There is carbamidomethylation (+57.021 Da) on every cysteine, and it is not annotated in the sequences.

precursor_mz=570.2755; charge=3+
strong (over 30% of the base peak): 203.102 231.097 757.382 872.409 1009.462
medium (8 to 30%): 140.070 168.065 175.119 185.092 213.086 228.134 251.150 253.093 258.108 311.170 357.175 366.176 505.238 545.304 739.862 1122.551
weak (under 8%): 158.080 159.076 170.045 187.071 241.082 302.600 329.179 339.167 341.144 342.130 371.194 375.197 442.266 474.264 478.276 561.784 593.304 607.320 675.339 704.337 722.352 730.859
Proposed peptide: TEEGAVLHDPDAVAER [confident]
Chemical formula: C71H113N21O28 | Error: -1.0 ppm | Matched intensity: 82% | Neutral mass: 1707.805 Da
Labelled peaks: {"internal EG-CO": 159.076, "y1": 175.119, "internal EG": 187.071, "a2": 203.102, "b2-H2O": 213.086, "internal GAV": 228.134, "b2": 231.097, "internal LH": 251.150, "internal HD": 253.093, "internal EGA": 258.108, "b3-H2O": 342.130, "internal EGAV": 357.175, "internal LHD": 366.176, "internal AVAE": 371.194, "y3": 375.197, "y4": 474.264, "y9^2": 505.238, "y5": 545.304, "y10^2": 561.784, "y13^2": 675.339, "y14-H2O^2": 730.859, "y14^2": 739.862, "y7": 757.382, "y8": 872.409, "y9": 1009.462, "y10": 1122.551}

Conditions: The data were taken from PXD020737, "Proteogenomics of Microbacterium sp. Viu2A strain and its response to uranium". Sample organism: Microbacterium sp. Sample conditions: strain: Viu2A. Digestion: trypsin. MS/MS acquired on Q Exactive HF.